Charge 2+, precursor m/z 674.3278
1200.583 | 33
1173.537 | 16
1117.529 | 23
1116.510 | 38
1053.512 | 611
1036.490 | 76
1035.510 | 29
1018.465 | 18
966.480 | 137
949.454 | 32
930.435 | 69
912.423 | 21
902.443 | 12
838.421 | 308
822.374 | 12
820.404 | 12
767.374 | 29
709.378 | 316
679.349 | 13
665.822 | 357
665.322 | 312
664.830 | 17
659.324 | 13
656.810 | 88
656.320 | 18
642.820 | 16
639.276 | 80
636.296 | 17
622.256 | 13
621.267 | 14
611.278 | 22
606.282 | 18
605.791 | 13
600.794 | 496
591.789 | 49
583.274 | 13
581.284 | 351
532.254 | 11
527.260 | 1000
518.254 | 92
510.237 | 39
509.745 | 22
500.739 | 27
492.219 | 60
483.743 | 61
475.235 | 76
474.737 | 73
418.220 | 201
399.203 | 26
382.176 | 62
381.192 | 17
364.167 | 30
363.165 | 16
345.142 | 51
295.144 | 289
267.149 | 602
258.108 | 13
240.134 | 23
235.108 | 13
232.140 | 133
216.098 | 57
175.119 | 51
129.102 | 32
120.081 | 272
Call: FFSQEKYWGR
Reliability: firm
Modifications: none
Monoisotopic mass: 1346.6408 Da
Precursor error: +0.2 ppm
Bond coverage: 9 of 9
Order taken from the database: none
Assigned peaks: 120.081 immonium F | 175.119 y1 | 216.098 internal SQ | 232.140 y2 | 235.108 internal FS | 258.108 internal QE | 267.149 a2 | 295.144 b2 | 345.142 internal SQE | 363.165 internal FSQ | 364.167 b3-H2O | 382.176 b3 | 418.220 y3 | 474.737 y7-H2O^2 | 475.235 y7-NH3^2 | 483.743 y7^2 | 510.237 b4 | 518.254 y8-H2O^2 | 527.260 y8^2 | 581.284 y4 | 591.789 y9-H2O^2 | 600.794 y9^2 | 621.267 b5-H2O | 622.256 b5-NH3 | 639.276 b5 | 665.322 prec-H2O^2 | 665.822 prec-H2O^2 M+1 | 709.378 y5 | 767.374 b6 | 820.404 y6-H2O | 838.421 y6 | 902.443 a7 | 912.423 b7-H2O | 930.435 b7 | 949.454 y7-NH3 | 966.480 y7 | 1035.510 y8-H2O | 1036.490 y8-NH3 | 1053.512 y8 | 1116.510 b8 | 1173.537 b9 | 1200.583 y9

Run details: Sample details: run type: standard. Fragmentation was done with HCD. Sample: chemically synthesised peptides.